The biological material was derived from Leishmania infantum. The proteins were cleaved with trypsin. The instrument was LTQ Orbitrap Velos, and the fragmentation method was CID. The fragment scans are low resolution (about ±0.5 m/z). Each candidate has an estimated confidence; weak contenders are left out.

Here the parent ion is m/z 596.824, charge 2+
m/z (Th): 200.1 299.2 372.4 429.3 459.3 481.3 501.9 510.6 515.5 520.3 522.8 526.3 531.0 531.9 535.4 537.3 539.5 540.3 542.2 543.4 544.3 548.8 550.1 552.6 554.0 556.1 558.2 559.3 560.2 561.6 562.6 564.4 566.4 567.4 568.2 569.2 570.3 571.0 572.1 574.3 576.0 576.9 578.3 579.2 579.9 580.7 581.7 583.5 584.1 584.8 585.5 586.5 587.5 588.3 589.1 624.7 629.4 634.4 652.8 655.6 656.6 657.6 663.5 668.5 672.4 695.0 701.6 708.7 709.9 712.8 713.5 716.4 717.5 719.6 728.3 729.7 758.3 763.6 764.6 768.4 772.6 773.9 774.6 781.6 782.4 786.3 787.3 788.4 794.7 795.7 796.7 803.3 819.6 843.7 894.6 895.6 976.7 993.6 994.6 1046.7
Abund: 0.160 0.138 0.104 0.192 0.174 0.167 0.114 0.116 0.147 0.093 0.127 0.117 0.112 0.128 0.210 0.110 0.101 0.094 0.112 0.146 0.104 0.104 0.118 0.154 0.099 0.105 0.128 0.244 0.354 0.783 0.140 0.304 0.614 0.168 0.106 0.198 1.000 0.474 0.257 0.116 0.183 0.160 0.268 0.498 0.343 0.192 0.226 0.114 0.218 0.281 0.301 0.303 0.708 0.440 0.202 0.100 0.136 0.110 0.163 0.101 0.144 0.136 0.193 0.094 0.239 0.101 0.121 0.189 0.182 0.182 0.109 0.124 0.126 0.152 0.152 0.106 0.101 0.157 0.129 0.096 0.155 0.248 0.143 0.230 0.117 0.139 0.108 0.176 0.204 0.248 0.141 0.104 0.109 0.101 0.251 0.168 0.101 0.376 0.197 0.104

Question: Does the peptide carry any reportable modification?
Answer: Negative.

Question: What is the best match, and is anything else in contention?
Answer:
  AQVMELFAGVK [99%]

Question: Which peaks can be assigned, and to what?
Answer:
634.4	y6
763.6	y7
894.6	y8
993.6	y9
561.6	y10 2+
200.1	b2
299.2	b3
559.3	b5
672.4	b6
819.6	b7
1046.7	b10
587.5	p-H2O 2+
895.6	y8 isotope
994.6	y9 isotope

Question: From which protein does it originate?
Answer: RNA_binding_protein_-_putative (LINF_320013000, A0A6L0XRM4), residues 151 to 161.

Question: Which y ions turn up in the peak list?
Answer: y6, y7, y8, y9 and y10.